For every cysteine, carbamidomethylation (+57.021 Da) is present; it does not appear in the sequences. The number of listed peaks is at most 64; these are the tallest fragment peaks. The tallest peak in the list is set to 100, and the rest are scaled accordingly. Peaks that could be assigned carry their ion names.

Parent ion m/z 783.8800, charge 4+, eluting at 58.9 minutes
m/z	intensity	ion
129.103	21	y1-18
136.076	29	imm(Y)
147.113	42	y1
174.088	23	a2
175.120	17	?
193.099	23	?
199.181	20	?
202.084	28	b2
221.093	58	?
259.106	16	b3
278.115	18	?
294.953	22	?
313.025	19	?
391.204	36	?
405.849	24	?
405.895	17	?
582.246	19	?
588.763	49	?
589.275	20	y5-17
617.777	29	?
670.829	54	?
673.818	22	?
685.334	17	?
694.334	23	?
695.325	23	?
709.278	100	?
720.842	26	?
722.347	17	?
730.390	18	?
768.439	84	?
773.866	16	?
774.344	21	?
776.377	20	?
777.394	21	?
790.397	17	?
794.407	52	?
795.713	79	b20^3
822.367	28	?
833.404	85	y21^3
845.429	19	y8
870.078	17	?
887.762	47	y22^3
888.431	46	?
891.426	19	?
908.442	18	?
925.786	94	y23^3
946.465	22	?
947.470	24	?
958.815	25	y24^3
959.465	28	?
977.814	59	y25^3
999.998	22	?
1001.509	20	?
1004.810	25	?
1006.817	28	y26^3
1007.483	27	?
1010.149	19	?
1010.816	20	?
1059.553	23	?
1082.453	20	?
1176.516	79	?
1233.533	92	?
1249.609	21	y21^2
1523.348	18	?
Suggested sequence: NSGVNYLILDDDDRERPWEPAAAQMEK
Confidence: 90%
Runners-up: none
Modified residues: none
Formula: C134H206N38O47S
Monoisotopic mass: 3131.4618 Da
Share of listed intensity explained: 31%
Species: Homo sapiens
Measured neutral mass: 3131.491 Da
Stretches of unproven order: L7-E19, A21-E26

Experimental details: Sample species: Homo sapiens. Digestion was done with trypsin. Fragmentation method: HCD.